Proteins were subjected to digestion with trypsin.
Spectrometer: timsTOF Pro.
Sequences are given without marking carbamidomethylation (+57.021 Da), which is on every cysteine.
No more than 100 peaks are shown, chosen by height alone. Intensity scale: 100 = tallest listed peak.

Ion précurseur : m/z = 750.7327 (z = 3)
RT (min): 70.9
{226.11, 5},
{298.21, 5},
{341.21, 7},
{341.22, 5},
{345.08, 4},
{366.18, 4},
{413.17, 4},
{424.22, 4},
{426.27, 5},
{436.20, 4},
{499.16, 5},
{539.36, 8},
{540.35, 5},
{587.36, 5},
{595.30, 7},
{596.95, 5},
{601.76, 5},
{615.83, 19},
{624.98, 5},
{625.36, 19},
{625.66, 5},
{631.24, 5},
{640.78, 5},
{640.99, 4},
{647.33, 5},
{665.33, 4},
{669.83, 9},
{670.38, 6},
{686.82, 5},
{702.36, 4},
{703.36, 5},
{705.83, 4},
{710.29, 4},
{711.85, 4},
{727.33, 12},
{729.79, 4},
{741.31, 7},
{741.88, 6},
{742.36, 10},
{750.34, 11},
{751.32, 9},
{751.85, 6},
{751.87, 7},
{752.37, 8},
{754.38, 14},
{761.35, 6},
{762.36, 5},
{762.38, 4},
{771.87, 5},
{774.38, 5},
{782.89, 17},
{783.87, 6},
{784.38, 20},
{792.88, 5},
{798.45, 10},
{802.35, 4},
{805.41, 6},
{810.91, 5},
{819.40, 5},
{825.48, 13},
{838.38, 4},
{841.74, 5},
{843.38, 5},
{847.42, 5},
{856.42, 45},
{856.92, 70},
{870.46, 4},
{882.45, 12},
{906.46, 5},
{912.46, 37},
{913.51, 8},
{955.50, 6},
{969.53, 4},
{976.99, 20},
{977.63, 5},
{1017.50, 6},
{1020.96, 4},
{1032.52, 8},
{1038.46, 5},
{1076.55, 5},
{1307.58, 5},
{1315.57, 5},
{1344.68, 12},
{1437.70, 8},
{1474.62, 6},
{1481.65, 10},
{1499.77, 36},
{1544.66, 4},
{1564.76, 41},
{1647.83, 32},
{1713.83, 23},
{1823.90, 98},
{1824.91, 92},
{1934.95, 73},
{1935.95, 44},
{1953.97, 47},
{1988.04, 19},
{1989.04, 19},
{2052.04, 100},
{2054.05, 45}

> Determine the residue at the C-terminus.
Lysine (K)

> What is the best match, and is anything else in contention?
VVVQLFGYDKEM(ox)TVDLHLK
Confidence: 99%
Not ruled out: nothing close

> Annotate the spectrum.
y5 625.36, y7 825.48, y11 1344.68, y12 2+ 754.38, y13 1564.76, y13 2+ 782.89, y14 2+ 856.42, y16 2+ 976.99, y17 2052.04, b3 298.21, b4 426.27, b5 539.36, y13-NH3 2+ 774.38, y14-CH4SO 1647.83, y14-H2O 2+ 847.42, y16-H2O 1934.95, y17-CH4SO 1988.04, int. VQL 341.22, b5 13C 540.35, y14 2+ 13C 856.92, y16-H2O 13C 1935.95, y17-CH4SO 13C 1989.04

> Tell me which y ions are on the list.
y5, y7, y11, y12, y13, y14, y16 and y17.

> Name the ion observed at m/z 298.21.
m/z 298.21 is b3: the first 3 residues (VVV), charge 1+.

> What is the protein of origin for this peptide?
Complement system-related protein C5-1 (A0A5Q2U831, Cyprinus carpio), residues 39 to 57 (shared; other genes: 11).